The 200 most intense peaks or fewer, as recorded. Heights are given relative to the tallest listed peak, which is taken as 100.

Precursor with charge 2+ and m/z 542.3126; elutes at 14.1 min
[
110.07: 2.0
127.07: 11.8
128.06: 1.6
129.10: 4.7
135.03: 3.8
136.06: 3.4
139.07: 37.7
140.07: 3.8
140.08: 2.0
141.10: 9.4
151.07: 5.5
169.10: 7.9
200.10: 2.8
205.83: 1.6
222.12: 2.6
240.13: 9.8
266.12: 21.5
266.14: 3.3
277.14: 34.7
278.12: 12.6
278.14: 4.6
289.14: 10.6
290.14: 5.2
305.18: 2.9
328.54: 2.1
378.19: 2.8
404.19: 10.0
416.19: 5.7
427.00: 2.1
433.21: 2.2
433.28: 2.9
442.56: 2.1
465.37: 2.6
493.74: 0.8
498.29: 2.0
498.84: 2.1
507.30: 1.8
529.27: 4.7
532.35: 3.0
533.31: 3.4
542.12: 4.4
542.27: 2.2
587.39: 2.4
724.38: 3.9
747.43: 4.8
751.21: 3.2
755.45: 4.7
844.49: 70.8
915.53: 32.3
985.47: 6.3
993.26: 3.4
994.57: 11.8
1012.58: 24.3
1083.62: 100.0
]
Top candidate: APAPSQVKSKA (very high, 99%)
PTMs: none
Formula: C47H82N14O15
Monoisotopic mass: 1082.6084 Da
Error: +2.1 ppm
Bonds covered: 8 of 10
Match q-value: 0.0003
Protein: CCAAT/enhancer-binding protein beta (CEBPB, P17676)
Order not fixed by the main ion series: S5-Q6, S9-K10
Ions assigned: 305.18: y3 | 433.28: y4 | 532.35: y5 | 747.43: y7 | 844.49: y8 | 915.53: y9 | 1012.58: y10 | 169.10: b2 | 240.13: b3 | 994.57: b10 | 222.12: b3-H2O | 141.10: a2 | 533.31: precursor-H2O²⁺ | 1083.62: precursor

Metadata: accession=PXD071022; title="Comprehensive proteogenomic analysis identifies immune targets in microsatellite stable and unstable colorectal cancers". The sample analysed here came from Homo sapiens. Sample details: material: primary tumor tissue (large intestine); clinical group: mucinous adenocarcinoma; extract: HLA class I peptides (W6/32 immunoprecipitation). No protease step here; the peptides were measured undigested. The mass spectrometer used for acquisition was Orbitrap Ascend.